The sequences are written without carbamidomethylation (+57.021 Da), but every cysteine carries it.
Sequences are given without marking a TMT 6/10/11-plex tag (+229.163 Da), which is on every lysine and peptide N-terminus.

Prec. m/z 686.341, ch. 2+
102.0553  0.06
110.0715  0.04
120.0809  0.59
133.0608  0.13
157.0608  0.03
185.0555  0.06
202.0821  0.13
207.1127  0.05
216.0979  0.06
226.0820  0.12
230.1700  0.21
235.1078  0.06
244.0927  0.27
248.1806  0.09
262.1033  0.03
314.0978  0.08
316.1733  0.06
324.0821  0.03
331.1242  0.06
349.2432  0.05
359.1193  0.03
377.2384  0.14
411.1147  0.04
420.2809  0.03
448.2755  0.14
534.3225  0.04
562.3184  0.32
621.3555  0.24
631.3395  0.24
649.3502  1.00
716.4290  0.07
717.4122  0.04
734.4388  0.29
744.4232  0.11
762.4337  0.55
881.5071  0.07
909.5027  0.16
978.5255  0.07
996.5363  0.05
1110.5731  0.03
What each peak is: 133.0608 y1 +N, 262.1033 y2 +E, 377.2384 b1 +F, 448.2755 b2 +A, 562.3184 b3 +N, 649.3502 b4 +S, 762.4337 b5 +I, 909.5027 b6 +F, 996.5363 b7 +S, 1110.5731 b8 +N, 244.0927 y2-H2O, 359.1193 y3-NH3, 631.3395 b4-H2O, 744.4232 b5-H2O, 978.5255 b7-H2O, 349.2432 a1, 420.2809 a2, 534.3225 a3, 621.3555 a4, 734.4388 a5, 881.5071 a6, 202.0821 int NS, 207.1127 int FS-CO, 235.1078 int FS, 331.1242 int SNE, 102.0553 imm. E, 120.0809 imm. F, 230.1700 intact tag
Shortlist:
1. FANSIFSNEN [high]
PTMs: only the fixed ones
Molecular formula: C58[13C]4H91N14[15N]O20
Theoretical neutral mass: 1370.6669 Da
Explained intensity: 88%
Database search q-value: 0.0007
Observed mass: 1370.667 Da
Order taken from the database: none

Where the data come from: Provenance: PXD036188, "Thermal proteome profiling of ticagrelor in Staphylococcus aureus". This sample is of Staphylococcus aureus origin. Enzymatic digestion was performed using trypsin. MS instrument: Q Exactive.